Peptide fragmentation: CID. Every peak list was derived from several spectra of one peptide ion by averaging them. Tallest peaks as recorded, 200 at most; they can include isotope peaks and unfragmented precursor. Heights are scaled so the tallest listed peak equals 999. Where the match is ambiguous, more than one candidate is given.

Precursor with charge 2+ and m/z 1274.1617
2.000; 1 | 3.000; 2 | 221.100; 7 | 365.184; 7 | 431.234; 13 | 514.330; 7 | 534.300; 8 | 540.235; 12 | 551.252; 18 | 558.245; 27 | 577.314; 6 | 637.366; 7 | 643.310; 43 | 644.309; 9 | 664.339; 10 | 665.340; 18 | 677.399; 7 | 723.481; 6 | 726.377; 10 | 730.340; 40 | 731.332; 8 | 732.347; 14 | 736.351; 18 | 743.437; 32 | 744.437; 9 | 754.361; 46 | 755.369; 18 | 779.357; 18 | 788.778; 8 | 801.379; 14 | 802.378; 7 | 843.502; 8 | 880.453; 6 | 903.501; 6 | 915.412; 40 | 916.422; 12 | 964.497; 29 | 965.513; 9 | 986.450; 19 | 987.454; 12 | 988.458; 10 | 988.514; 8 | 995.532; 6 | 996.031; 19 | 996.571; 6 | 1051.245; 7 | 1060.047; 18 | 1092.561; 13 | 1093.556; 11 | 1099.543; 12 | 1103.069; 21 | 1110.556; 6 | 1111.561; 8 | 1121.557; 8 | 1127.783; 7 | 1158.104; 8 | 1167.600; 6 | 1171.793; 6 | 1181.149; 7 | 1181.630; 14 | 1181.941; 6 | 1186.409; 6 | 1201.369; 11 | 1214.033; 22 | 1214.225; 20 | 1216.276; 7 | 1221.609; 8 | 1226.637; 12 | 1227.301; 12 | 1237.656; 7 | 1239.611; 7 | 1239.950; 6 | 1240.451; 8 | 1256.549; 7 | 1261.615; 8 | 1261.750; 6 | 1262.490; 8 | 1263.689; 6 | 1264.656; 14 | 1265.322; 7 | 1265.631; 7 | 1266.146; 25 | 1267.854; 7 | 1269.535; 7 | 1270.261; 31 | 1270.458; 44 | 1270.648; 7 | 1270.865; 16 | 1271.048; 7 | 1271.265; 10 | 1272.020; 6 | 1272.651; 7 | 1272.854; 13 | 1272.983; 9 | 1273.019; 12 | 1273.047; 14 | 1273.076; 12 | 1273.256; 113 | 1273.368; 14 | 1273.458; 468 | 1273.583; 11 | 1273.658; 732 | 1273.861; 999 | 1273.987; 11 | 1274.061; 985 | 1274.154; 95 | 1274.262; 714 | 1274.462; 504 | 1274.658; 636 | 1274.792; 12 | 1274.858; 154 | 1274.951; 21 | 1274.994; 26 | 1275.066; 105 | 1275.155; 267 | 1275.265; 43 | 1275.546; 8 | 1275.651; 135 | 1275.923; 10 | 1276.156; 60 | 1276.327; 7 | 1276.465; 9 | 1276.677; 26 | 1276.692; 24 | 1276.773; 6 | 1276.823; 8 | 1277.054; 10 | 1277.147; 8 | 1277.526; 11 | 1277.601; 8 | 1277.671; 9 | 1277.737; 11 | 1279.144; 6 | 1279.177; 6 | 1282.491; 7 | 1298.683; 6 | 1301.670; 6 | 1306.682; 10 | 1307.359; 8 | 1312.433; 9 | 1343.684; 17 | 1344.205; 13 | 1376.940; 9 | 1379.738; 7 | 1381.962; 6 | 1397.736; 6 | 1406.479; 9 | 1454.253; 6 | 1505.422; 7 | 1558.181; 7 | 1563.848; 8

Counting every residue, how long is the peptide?
Number of residues: 26.

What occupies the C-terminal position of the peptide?
It is arginine (R).

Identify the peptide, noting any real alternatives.
DAGVSQPVPIGALATALANASPDQQR (confident, 99%)

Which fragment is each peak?
431.23: y3 | 643.31: y5 | 730.34: y6 | 801.38: y7 | 915.41: y8 | 986.45: y9 | 1099.54: y10 | 995.53: y20^2+ | 1103.07: y22^2+ | 558.25: b6 | 754.36: b8 | 964.50: b10 | 1092.56: b12 | 1276.69: b14 | 540.24: b6-H2O | 736.35: b8-H2O | 726.38: a8 | 1265.63: precursor-NH3^2+ | 1274.15: precursor^2+ | 644.31: y5 13C | 731.33: y6 13C | 755.37: b8 13C | 802.38: y7 13C | 916.42: y8 13C | 965.51: b10 13C | 987.45: y9 13C | 988.46: y9 13C2 | 1093.56: b12 13C

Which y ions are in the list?
y3, y5, y6, y7, y8, y9, y10, y20 and y22.

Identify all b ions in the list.
b6, b8, b10, b12 and b14.

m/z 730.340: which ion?
The m/z 730.340 peak is y6, meaning the last 6 residues (SPDQQR), charge 1+.